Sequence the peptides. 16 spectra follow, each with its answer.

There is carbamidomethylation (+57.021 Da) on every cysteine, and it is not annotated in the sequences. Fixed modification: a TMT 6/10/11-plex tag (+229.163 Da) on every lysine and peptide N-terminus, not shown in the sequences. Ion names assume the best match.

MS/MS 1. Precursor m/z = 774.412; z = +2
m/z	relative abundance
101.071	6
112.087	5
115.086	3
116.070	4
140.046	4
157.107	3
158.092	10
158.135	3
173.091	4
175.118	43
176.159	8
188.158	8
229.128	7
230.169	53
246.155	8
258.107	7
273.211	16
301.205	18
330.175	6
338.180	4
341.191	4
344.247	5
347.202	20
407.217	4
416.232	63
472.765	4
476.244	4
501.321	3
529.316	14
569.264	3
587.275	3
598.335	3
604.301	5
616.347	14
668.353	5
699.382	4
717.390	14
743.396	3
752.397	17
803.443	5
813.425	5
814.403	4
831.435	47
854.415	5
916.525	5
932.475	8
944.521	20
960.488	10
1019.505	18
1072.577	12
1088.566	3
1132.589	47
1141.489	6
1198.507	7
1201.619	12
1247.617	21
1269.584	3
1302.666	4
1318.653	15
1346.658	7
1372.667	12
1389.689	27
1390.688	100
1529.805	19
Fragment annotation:
175.12  y1
246.16  y2
347.20  y3
476.24  y4
604.30  y5
932.48  y8
1019.51  y9
1132.59  y10
1247.62  y11
301.21  b1
416.23  b2
529.32  b3
616.35  b4
717.39  b5
831.44  b6
944.52  b7
1072.58  b8
1201.62  b9
1302.67  b10
157.11  y1-H2O
158.09  y1-NH3
229.13  y2-NH3
330.18  y3-NH3
587.28  y5-NH3
598.34  b4-H2O
699.38  b5-H2O
813.43  b6-H2O
814.40  b6-NH3
273.21  a1
501.32  a3
803.44  a6
916.53  a7
173.09  int(TA)
258.11  int(QE)
101.07  immonium Q
112.09  immonium R-NH3
230.17  intact tag
Interpretation: ADLSTNIQETAR
Confidence: 99%
Elemental formula: C61[13C]4H111N18[15N]O24; Share of listed intensity explained: 65%

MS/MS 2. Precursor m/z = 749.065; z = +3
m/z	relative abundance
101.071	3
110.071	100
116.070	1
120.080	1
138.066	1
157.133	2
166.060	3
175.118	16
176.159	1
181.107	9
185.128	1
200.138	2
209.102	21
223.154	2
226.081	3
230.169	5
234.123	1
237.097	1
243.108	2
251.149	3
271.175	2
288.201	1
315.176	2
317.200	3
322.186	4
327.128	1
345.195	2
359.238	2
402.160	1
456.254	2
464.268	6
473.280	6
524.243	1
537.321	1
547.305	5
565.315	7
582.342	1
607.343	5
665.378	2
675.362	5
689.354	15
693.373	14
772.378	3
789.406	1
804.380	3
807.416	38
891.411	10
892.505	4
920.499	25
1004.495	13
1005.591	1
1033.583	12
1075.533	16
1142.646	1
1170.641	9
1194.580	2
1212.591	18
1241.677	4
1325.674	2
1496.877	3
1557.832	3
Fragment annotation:
175.12  y1
288.20  y2
359.24  y3
473.28  y4
689.35  y6
804.38  y7
891.41  y8
1004.50  y9
1075.53  y10
1212.59  y11
1325.67  y12
317.20  b1
464.27  b2
565.32  b3
693.37  b4
807.42  b5
920.50  b6
1033.58  b7
1170.64  b8
1241.68  b9
271.18  y2-NH3
456.25  y4-NH3
1194.58  y11-H2O
547.31  b3-H2O
675.36  b4-H2O
789.41  b5-H2O
537.32  a3
665.38  a4
892.51  a6
1005.59  a7
1142.65  a8
157.13  int(AL-CO)
181.11  int(HA-CO)
185.13  int(AL)
209.10  int(HA)
223.15  int(IH-CO)
243.11  int(QN)
251.15  int(IH)
322.19  int(IHA)
402.16  int(SENA)
101.07  immonium Q
110.07  immonium H
120.08  immonium F
230.17  intact tag
Interpretation: SFTQNLIHALSDSENAIR
Confidence: 99%
Elemental formula: C94[13C]4H158N27[15N]O32; Share of listed intensity explained: 92%

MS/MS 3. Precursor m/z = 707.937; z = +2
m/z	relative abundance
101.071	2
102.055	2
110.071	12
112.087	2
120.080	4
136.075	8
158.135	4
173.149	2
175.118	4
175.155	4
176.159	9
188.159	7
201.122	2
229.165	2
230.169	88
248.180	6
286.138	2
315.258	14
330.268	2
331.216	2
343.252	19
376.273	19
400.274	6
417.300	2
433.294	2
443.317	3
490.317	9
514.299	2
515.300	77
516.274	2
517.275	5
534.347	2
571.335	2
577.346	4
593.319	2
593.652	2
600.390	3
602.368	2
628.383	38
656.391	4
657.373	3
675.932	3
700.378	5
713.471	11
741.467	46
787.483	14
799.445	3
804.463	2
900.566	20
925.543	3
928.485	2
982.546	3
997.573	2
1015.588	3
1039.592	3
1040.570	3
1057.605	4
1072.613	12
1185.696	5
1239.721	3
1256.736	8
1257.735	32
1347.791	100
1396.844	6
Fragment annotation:
376.27  y1
490.32  y2
577.35  y3
787.48  y5
900.57  y6
1015.59  y7
1072.61  y8
343.25  b1
400.27  b2
515.30  b3
628.38  b4
741.47  b5
925.54  b7
1039.59  b8
656.39  y4-H2O
657.37  y4-NH3
997.57  y7-H2O
315.26  a1
600.39  a4
713.47  a5
286.14  int(GDL)
230.17  intact tag
Interpretation: LGDLLPSNK
Confidence: 99%
Elemental formula: C58[13C]8H113N13[15N]2O18; Share of listed intensity explained: 59%

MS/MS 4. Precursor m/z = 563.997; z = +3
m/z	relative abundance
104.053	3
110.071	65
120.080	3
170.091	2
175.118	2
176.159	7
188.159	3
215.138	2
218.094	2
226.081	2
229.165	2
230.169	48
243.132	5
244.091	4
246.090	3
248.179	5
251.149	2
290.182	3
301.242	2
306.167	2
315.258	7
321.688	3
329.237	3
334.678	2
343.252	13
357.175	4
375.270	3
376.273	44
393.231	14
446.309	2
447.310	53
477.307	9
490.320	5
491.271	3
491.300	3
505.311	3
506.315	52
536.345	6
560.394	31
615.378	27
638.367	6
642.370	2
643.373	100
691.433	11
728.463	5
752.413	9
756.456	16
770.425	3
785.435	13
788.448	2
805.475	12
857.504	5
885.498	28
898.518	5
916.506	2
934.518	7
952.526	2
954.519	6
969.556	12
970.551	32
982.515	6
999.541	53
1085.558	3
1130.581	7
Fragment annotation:
376.27  y1
447.31  y2
560.39  y3
691.43  y4
805.48  y5
934.52  y6
393.23  b1
506.32  b2
643.37  b3
756.46  b4
885.50  b5
999.54  b6
1130.58  b7
788.45  y5-NH3
916.51  y6-H2O
982.52  b6-NH3
491.27  b6-H2O++
615.38  a3
728.46  a4
857.50  a5
215.14  int(LE-CO)
218.09  int(NM-CO)
226.08  int(EN-H2O)
243.13  int(LE)
244.09  int(EN)
246.09  int(NM)
251.15  int(LH)
357.18  int(LEN)
104.05  immonium M
110.07  immonium H
230.17  intact tag
Interpretation: YLHLENMLAK
Confidence: 99%
Elemental formula: C72[13C]8H130N16[15N]2O19S; Share of listed intensity explained: 77%

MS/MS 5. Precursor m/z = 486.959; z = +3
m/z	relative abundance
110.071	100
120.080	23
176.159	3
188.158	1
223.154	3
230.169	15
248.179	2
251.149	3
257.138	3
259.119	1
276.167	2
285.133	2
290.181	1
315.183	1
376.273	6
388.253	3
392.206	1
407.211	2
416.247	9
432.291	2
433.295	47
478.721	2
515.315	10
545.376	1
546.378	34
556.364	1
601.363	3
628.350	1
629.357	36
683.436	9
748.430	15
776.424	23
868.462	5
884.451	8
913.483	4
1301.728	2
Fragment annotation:
376.27  y1
433.30  y2
546.38  y3
683.44  y4
416.25  b1
515.32  b2
629.36  b3
776.42  b4
913.48  b5
388.25  a1
601.36  a3
748.43  a4
223.15  int(HL-CO)
251.15  int(HL)
257.14  int(FH-CO)
285.13  int(FH)
110.07  immonium H
120.08  immonium F
230.17  intact tag
Interpretation: WVNFHLGK
Confidence: 99%
Elemental formula: C65[13C]8H109N15[15N]2O14; Share of listed intensity explained: 90%

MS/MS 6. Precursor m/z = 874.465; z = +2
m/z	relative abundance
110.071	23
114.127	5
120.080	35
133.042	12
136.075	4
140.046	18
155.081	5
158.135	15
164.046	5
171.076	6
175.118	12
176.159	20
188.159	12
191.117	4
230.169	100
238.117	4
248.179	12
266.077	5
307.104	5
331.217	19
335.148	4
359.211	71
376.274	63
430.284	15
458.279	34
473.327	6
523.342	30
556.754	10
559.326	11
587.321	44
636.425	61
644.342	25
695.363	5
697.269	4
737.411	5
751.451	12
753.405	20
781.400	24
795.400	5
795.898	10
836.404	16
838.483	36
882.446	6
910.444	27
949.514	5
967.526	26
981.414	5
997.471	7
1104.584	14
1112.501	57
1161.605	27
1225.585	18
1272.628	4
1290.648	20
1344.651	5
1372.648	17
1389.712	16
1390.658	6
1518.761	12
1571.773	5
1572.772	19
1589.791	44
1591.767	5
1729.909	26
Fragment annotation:
376.27  y1
523.34  y2
636.43  y3
751.45  y4
838.48  y5
967.53  y6
1104.58  y7
1161.61  y8
1290.65  y9
1389.71  y10
695.36  y10++
359.21  b1
458.28  b2
587.32  b3
644.34  b4
781.40  b5
910.44  b6
997.47  b7
1112.50  b8
556.75  b8++
1225.59  b9
1372.65  b10
949.51  y6-H2O
1272.63  y9-H2O
331.22  a1
430.28  a2
559.33  a3
753.41  a5
882.45  a6
1344.65  a10
110.07  immonium H
120.08  immonium F
230.17  intact tag
Interpretation: EVEGHESDLFK
Confidence: 99%
Elemental formula: C72[13C]8H124N16[15N]2O25; Share of listed intensity explained: 74%

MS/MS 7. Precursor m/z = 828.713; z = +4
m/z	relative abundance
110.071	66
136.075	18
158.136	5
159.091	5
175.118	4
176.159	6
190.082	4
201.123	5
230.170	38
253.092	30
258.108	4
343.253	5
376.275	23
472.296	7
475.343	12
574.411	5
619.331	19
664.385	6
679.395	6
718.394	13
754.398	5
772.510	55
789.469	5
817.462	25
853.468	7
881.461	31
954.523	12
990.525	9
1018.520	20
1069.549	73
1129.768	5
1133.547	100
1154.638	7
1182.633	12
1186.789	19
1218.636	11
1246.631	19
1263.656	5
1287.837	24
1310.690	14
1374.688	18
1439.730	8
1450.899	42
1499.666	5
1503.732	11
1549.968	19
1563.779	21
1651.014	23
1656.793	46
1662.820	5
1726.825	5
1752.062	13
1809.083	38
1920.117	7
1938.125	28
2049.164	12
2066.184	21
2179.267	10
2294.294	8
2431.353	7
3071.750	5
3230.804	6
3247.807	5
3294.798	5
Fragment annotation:
376.28  y1
475.34  y2
574.41  y3
772.51  y5
1129.77  y6
1186.79  y7
1287.84  y8
1450.90  y9
1549.97  y10
1651.01  y11
1752.06  y12
1809.08  y13
1938.13  y14
2066.18  y15
2179.27  y16
2294.29  y17
2431.35  y18
990.53  y22+++
343.25  b1
472.30  b2
619.33  b3
881.46  b5
1018.52  b6
1133.55  b7
1246.63  b8
1374.69  b9
1503.73  b10
1920.12  y14-H2O
2049.16  y15-NH3
718.39  b4-CH4SO
817.46  b5-CH4SO
954.52  b6-CH4SO
1069.55  b7-CH4SO
1182.63  b8-CH4SO
1310.69  b9-CH4SO
1439.73  b10-CH4SO
853.47  a5
1218.64  a8
201.12  int(TV)
253.09  int(HD)
258.11  int(QE)
679.40  int(YTGK)
110.07  immonium H
136.08  immonium Y
230.17  intact tag
Interpretation: LEM[+15.9949]YVHDIQEGTTVYTGKPTVVK
Confidence: 98%
Elemental formula: C141[13C]12H246N31[15N]3O44S; Share of listed intensity explained: 86%

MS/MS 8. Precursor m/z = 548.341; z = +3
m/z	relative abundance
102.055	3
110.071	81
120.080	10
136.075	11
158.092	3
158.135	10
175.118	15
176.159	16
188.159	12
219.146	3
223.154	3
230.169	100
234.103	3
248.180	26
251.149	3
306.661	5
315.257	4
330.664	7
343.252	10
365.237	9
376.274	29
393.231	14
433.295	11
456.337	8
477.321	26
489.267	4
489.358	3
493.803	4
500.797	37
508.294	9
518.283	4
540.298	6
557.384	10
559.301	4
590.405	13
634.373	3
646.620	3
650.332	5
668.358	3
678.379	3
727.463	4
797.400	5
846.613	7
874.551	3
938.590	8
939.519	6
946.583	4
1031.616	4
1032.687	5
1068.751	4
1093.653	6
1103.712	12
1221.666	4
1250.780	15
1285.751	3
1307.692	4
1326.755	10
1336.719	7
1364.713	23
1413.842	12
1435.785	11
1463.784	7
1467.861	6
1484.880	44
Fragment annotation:
376.27  y1
846.61  y3
1103.71  y6
1250.78  y7
393.23  b1
540.30  b2
668.36  b4
797.40  b5
634.37  b7++
365.24  a1
102.06  immonium E
120.08  immonium F
136.08  immonium Y
230.17  intact tag
Interpretation: YFAGELKK
Confidence: 99%
Elemental formula: C70[13C]12H130N13[15N]3O18; Share of listed intensity explained: 30%

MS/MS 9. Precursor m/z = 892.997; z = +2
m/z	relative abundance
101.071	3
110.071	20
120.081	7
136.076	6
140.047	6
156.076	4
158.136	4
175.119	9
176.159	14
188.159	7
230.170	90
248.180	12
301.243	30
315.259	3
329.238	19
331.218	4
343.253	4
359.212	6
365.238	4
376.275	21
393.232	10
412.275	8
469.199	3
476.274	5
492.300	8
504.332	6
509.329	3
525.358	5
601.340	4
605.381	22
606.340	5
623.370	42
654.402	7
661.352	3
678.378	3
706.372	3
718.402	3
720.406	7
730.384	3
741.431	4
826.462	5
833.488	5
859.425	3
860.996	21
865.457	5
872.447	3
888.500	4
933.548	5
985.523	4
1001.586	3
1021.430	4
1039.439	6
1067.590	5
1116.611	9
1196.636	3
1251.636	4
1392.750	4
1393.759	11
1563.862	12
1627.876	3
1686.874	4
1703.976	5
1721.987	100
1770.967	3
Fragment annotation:
376.28  y1
504.33  y2
605.38  y3
720.41  y4
833.49  y5
1067.59  y7
1196.64  y8
329.24  b1
476.27  b2
718.40  b4
1392.75  y10-CH4SO
412.28  b2-CH4SO
525.36  b3-CH4SO
654.40  b4-CH4SO
741.43  b5-CH4SO
888.50  b6-CH4SO
1001.59  b7-CH4SO
1116.61  b8-CH4SO
301.24  a1
861.00  precursor-CH4SO++
101.07  immonium Q
120.08  immonium F
230.17  intact tag
Interpretation: VM[+15.9949]LESFIDTQK
Confidence: 99%
Elemental formula: C74[13C]8H135N15[15N]2O24S; Share of listed intensity explained: 44%

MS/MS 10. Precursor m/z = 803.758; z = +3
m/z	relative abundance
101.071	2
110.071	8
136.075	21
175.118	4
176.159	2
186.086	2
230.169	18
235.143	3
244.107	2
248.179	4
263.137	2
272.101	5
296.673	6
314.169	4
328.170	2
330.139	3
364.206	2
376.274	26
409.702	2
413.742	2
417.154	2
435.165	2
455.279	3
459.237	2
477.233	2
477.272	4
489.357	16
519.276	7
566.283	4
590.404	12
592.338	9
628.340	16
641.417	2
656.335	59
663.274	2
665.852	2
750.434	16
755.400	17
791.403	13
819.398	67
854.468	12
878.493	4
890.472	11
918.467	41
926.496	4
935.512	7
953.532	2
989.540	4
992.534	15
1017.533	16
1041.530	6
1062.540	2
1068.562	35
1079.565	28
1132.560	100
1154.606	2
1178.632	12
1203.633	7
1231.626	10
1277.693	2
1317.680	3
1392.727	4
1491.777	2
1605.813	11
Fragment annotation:
376.27  y1
489.36  y2
590.40  y3
750.43  y4
878.49  y5
935.51  y6
992.53  y7
1079.57  y8
1178.63  y9
1277.69  y10
1392.73  y11
519.28  b3
656.34  b4
819.40  b5
918.47  b6
1017.53  b7
1132.56  b8
1231.63  b9
665.85  b10++
1062.54  y8-NH3
455.28  b3-CH4SO
592.34  b4-CH4SO
755.40  b5-CH4SO
854.47  b6-CH4SO
953.53  b7-CH4SO
1068.56  b8-CH4SO
628.34  a4
791.40  a5
890.47  a6
989.54  a7
1203.63  a9
186.09  int(GQ)
235.14  int(YV-CO)
263.14  int(YV)
314.17  int(VVD)
330.14  int(SGGQ)
477.23  int(YVVD)
101.07  immonium Q
110.07  immonium H
136.08  immonium Y
230.17  intact tag
Interpretation: M[+15.9949]AAHYVVDVVSGGQCTLK
Confidence: 99%
Elemental formula: C99[13C]8H175N25[15N]2O31S2; Share of listed intensity explained: 89%

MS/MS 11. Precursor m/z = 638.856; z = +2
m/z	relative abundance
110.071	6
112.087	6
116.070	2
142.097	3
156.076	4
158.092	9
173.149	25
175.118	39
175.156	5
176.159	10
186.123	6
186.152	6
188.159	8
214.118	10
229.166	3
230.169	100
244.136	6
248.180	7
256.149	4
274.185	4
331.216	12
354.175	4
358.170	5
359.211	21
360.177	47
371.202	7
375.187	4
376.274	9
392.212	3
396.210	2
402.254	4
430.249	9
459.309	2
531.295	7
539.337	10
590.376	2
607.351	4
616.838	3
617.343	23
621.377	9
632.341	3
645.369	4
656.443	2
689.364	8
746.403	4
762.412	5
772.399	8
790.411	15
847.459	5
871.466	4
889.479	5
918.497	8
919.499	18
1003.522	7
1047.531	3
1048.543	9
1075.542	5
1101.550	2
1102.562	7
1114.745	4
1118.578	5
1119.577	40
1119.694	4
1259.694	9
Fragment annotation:
175.12  y1
274.19  y2
645.37  y6
847.46  y8
918.50  y9
359.21  b1
430.25  b2
531.30  b3
632.34  b4
689.36  b5
790.41  b6
889.48  b7
1003.52  b8
158.09  y1-NH3
371.20  y3-NH3
772.40  b6-H2O
871.47  b7-H2O
331.22  a1
402.25  a2
762.41  a6
112.09  immonium R-NH3
230.17  intact tag
Interpretation: EATTGTVNVR
Confidence: 99%
Elemental formula: C50[13C]4H94N15[15N]O19; Share of listed intensity explained: 46%

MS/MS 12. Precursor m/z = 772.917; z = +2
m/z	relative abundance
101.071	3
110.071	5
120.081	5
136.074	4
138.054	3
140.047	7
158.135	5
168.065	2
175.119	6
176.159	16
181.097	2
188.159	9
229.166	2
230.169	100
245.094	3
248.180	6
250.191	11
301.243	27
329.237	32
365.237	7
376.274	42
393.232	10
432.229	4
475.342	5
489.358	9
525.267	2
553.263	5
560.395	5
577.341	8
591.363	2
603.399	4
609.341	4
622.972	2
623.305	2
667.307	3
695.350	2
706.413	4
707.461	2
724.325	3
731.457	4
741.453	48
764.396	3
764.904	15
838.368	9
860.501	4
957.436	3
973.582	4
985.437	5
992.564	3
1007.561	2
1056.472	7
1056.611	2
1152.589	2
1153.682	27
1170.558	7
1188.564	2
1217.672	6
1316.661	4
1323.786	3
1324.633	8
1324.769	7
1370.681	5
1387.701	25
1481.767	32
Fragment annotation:
376.27  y1
489.36  y2
560.40  y3
707.46  y4
992.56  y7
1152.59  y8
393.23  b1
553.26  b2
667.31  b3
724.33  b4
838.37  b5
985.44  b6
1056.47  b7
365.24  a1
525.27  a2
957.44  a6
764.40  precursor-NH3++
120.08  immonium F
136.07  immonium Y
230.17  intact tag
Interpretation: YCNGNFAIK
Confidence: 99%
Elemental formula: C64[13C]8H111N15[15N]2O18S; Share of listed intensity explained: 37%

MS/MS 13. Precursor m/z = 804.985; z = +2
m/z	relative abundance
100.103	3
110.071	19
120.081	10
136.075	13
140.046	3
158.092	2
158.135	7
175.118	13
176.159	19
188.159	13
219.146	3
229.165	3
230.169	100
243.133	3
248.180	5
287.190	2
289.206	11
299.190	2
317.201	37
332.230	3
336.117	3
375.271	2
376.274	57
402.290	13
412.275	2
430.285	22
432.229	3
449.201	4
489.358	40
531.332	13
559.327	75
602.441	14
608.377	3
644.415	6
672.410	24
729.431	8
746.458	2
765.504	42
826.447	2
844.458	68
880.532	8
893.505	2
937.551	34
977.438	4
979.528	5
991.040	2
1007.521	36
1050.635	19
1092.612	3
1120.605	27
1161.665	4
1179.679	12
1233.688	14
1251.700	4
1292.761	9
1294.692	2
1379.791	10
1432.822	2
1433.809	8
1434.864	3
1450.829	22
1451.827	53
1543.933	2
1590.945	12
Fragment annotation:
376.27  y1
489.36  y2
602.44  y3
765.50  y4
880.53  y5
937.55  y6
1050.64  y7
1179.68  y8
1292.76  y9
317.20  b1
430.29  b2
559.33  b3
672.41  b4
729.43  b5
844.46  b6
1007.52  b7
1120.61  b8
1233.69  b9
1161.67  y8-H2O
412.28  b2-H2O
826.45  b6-H2O
289.21  a1
402.29  a2
531.33  a3
644.42  a4
979.53  a7
1092.61  a8
243.13  int(LE)
336.12  int(GDY)
449.20  int(IGDY)
136.08  immonium Y
230.17  intact tag
Interpretation: SLEIGDYILK
Confidence: 99%
Elemental formula: C69[13C]8H127N13[15N]2O21; Share of listed intensity explained: 75%

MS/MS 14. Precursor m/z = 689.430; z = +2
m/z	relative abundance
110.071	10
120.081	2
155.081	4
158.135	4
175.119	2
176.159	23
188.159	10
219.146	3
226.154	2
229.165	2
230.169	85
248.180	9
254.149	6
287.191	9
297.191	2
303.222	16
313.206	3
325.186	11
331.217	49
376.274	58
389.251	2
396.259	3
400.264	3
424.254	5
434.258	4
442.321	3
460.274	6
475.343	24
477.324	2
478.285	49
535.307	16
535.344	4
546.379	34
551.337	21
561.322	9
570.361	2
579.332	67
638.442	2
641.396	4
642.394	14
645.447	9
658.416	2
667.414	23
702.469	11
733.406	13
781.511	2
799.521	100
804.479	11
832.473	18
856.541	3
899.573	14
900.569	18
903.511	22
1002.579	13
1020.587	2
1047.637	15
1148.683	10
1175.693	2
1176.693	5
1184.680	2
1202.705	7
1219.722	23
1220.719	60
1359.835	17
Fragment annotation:
376.27  y1
475.34  y2
546.38  y3
645.45  y4
702.47  y5
799.52  y6
400.26  y6++
900.57  y7
1047.64  y8
331.22  b1
478.29  b2
579.33  b3
733.41  b5
832.47  b6
903.51  b7
1002.58  b8
460.27  b2-H2O
561.32  b3-H2O
303.22  a1
551.34  a3
804.48  a6
155.08  int(PG)
254.15  int(PGV)
325.19  int(PGVA)
424.25  int(PGVAV)
120.08  immonium F
230.17  intact tag
Interpretation: TFTPGVAVK
Confidence: 99%
Elemental formula: C59[13C]8H110N12[15N]2O16; Share of listed intensity explained: 69%

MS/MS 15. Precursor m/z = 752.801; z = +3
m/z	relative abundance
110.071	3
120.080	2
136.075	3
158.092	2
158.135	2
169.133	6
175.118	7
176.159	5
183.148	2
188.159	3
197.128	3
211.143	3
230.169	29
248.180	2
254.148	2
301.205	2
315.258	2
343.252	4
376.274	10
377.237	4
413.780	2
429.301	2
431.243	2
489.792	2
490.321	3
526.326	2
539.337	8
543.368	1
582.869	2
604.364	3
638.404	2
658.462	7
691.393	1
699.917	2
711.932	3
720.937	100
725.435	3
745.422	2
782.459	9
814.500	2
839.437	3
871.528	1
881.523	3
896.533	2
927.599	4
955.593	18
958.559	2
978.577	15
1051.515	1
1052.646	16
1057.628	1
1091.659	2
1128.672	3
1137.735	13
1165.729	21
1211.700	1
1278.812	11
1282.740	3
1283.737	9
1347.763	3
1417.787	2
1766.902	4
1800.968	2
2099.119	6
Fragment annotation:
376.27  y1
539.34  y2
638.40  y3
725.44  y4
782.46  y5
881.52  y6
978.58  y7
489.79  y7++
1091.66  y8
301.21  b1
658.46  b2
413.78  b4++
955.59  b5
1052.65  b6
1165.73  b7
1278.81  b8
927.60  a5
1137.74  a7
254.15  int(PVG)
136.08  immonium Y
230.17  intact tag
Interpretation: AKPAEPILPVGSVYK
Confidence: 99%
Elemental formula: C98[13C]12H181N20[15N]3O26; Share of listed intensity explained: 45%

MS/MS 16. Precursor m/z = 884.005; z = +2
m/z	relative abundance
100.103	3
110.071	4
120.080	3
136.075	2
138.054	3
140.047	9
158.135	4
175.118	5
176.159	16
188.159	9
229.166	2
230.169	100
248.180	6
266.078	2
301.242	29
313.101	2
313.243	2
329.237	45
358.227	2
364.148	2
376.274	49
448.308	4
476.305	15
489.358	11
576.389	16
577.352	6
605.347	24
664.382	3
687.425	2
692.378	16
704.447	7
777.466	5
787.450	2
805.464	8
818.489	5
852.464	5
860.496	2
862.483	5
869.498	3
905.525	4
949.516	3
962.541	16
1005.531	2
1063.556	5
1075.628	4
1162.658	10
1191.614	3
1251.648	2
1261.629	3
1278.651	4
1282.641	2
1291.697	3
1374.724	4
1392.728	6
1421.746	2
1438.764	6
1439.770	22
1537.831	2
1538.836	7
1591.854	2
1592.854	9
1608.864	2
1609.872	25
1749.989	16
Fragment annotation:
376.27  y1
489.36  y2
576.39  y3
704.45  y4
818.49  y5
905.53  y6
962.54  y7
1075.63  y8
1162.66  y9
1291.70  y10
1438.76  y11
329.24  b1
476.31  b2
605.35  b3
692.38  b4
805.46  b5
862.48  b6
949.52  b7
1063.56  b8
1191.61  b9
1278.65  b10
687.43  y4-NH3
1421.75  y11-NH3
787.45  b5-H2O
1261.63  b10-NH3
301.24  a1
448.31  a2
577.35  a3
664.38  a4
777.47  a5
364.15  int(FES)
120.08  immonium F
230.17  intact tag
Interpretation: VFESLGSNQSIK
Confidence: 99%
Elemental formula: C73[13C]8H133N17[15N]2O24; Share of listed intensity explained: 70%

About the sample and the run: Derived from Nematostella vectensis. Digestion enzyme: trypsin. Spectra from Q Exactive.